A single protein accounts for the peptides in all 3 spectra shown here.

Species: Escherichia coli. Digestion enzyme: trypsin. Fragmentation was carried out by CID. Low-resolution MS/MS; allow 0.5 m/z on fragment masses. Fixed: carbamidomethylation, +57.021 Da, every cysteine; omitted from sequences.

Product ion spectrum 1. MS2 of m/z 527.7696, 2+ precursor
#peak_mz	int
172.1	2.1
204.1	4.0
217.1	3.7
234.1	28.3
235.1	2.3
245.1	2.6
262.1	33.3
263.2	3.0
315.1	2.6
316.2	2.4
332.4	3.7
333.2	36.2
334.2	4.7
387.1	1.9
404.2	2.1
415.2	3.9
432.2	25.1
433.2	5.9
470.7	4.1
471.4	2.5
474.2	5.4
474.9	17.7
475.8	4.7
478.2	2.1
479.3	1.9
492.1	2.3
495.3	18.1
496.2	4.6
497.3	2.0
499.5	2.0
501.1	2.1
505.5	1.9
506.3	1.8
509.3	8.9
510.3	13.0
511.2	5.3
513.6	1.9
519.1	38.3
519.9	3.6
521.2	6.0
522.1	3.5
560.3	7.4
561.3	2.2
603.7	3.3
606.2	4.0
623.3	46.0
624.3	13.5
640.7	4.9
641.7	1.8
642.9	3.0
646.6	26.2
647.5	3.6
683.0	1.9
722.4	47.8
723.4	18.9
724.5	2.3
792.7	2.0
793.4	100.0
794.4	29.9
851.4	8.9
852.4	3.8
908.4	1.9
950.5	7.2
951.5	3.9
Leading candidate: NFAVQYQGK (confidence 0.99)
Identified fragments:
204.1 y(2)
495.3 y(4)
623.3 y(5)
722.4 y(6)
793.4 y(7)
262.1 b(2)
333.2 b(3)
432.2 b(4)
560.3 b(5)
723.4 b(6)
851.4 b(7)
908.4 b(8)
478.2 y(4)-17
606.2 y(5)-17
245.1 b(2)-17
415.2 b(4)-17
234.1 a(2)
404.2 a(4)
519.1 precursor-18^2
433.2 b(4) iso1
496.2 y(4) iso1
561.3 b(5) iso1
624.3 y(5) iso1
724.5 b(6) iso1
794.4 y(7) iso1
852.4 b(7) iso1

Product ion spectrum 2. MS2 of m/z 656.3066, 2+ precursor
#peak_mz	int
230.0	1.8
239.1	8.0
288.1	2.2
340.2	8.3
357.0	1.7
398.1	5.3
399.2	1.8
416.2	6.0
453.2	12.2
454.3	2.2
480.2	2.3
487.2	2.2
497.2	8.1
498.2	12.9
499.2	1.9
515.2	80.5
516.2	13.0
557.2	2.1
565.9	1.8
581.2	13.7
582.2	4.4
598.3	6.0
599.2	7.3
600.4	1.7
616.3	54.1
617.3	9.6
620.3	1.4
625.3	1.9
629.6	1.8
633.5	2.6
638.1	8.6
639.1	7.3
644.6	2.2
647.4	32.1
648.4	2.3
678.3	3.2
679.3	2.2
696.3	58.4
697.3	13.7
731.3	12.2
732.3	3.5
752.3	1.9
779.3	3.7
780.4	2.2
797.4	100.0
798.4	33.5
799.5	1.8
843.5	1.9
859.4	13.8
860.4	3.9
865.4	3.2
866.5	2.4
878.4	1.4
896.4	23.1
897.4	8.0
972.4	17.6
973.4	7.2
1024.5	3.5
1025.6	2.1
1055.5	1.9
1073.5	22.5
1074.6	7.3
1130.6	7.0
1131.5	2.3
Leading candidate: GETQVTDQLTGY (confidence 0.99)
Identified fragments:
239.1 y(2)
340.2 y(3)
453.2 y(4)
581.2 y(5)
696.3 y(6)
797.4 y(7)
896.4 y(8)
1024.5 y(9)
288.1 b(3)
416.2 b(4)
515.2 b(5)
616.3 b(6)
731.3 b(7)
859.4 b(8)
972.4 b(9)
1073.5 b(10)
1130.6 b(11)
678.3 y(6)-18
779.3 y(7)-18
878.4 y(8)-18
398.1 b(4)-18
497.2 b(5)-18
498.2 b(5)-17
598.3 b(6)-18
599.2 b(6)-17
1055.5 b(10)-18
487.2 a(5)
647.4 precursor-18^2
454.3 y(4) iso1
499.2 b(5)-17 iso1
516.2 b(5) iso1
582.2 y(5) iso1
600.4 b(6)-17 iso1
617.3 b(6) iso1
697.3 y(6) iso1
732.3 b(7) iso1
798.4 y(7) iso1
860.4 b(8) iso1
897.4 y(8) iso1
973.4 b(9) iso1
1025.6 y(9) iso1
1074.6 b(10) iso1
1131.5 b(11) iso1

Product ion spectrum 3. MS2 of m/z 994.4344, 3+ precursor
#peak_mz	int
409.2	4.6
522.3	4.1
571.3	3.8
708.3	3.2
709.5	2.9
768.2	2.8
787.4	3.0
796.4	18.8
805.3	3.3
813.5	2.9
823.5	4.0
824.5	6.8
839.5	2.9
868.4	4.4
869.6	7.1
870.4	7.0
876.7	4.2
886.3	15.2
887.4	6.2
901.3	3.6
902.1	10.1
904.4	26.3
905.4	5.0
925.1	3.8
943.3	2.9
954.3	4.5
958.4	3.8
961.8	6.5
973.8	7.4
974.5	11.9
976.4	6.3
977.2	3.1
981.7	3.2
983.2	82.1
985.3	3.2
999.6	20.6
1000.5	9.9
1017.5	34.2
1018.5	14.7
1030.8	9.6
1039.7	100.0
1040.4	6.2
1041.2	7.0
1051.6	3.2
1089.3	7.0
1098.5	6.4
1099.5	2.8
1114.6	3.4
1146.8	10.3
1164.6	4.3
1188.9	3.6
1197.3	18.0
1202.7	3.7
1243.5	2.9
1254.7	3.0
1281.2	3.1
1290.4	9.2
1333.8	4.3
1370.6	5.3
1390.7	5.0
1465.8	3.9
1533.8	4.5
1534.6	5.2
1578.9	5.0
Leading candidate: DVTSWTDVLPEFGGDTYGSDNFM(ox)QQR (confidence 0.99)
Identified fragments:
839.5 y(6)
954.3 y(7)
1098.5 y(9)
1534.6 y(13)
796.4 y(14)^2
983.2 y(17)^2
1039.7 y(18)^2
1089.3 y(19)^2
1146.8 y(20)^2
1197.3 y(21)^2
1290.4 y(22)^2
1333.8 y(23)^2
805.3 b(7)
904.4 b(8)
1017.5 b(9)
1114.6 b(10)
1390.7 b(12)
1202.7 b(22)^2
708.3 y(5)-17
886.3 b(8)-18
999.6 b(9)-18
1030.8 y(18)-18^2 or y(18)-17^2
887.4 b(8)-18 iso1
905.4 b(8) iso1
1000.5 b(9)-18 iso1
1018.5 b(9) iso1
1099.5 y(9) iso1

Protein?
Outer membrane porin C (ompC, Q8XE41).

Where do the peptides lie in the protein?
GETQVTDQLTGY (63-74), DVTSWTDVLPEFGGDTYGSDNFMQQR (120-145), NFAVQYQGK (165-173).

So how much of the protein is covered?
The sequence coverage is 47 of 367 residues, equal to 13%.